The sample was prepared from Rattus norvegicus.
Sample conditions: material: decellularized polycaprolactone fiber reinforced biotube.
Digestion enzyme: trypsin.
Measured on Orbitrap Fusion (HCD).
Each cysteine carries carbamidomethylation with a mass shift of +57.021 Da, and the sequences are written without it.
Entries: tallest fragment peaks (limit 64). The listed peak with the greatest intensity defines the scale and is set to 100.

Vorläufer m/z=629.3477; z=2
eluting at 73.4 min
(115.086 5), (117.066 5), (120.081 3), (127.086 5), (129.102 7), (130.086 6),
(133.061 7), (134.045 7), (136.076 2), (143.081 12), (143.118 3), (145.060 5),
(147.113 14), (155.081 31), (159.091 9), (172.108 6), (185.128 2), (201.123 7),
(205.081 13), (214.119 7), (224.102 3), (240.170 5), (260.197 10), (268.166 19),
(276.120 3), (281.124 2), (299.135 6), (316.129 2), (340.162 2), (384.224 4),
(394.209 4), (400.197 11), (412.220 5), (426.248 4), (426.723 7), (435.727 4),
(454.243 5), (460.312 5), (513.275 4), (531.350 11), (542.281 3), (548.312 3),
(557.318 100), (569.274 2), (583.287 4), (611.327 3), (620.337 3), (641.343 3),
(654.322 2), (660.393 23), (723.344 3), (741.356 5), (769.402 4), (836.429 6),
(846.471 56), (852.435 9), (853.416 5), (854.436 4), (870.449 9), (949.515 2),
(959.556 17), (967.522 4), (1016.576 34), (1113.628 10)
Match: GSPGLWEASILK
Estimated confidence: 0.99
Molecular formula: C58H92N14O17
Precursor mass error: +3.5 ppm
Share of listed intensity explained: 72%
Bonds covered: 9 of 11
Protein: AHNAK nucleoprotein 2 (Ahnak2, A0A8I6AAE1)
Organism: Rattus norvegicus
Peak annotations: 557.318 [y10++] | 846.471 [y7] | 1016.576 [y9] | 155.081 [internal PG] | 660.393 [y6] | 268.166 [internal PGL] | 959.556 [y8] | 147.113 [y1] | 531.350 [y5] | 1113.628 [y10] | 260.197 [y2] | 159.091 [imm(W)] | 214.119 [a3] | 129.102 [y1-H2O] | 201.123 [internal SI] | 130.086 [y1-NH3] | 299.135 [b4] | 117.066 [a2] | 460.312 [y4] | 127.086 [internal PG-CO] | 412.220 [b5] | 454.243 [internal PGLW] | 145.060 [b2] | 384.224 [a5] | 583.287 [internal PGLWE] | 394.209 [b5-H2O] | 620.337 [p-H2O++] | 224.102 [b3-H2O] | 548.312 [y10-H2O++] | 654.322 [internal PGLWEA] | 281.124 [b4-H2O] | 316.129 [internal WE]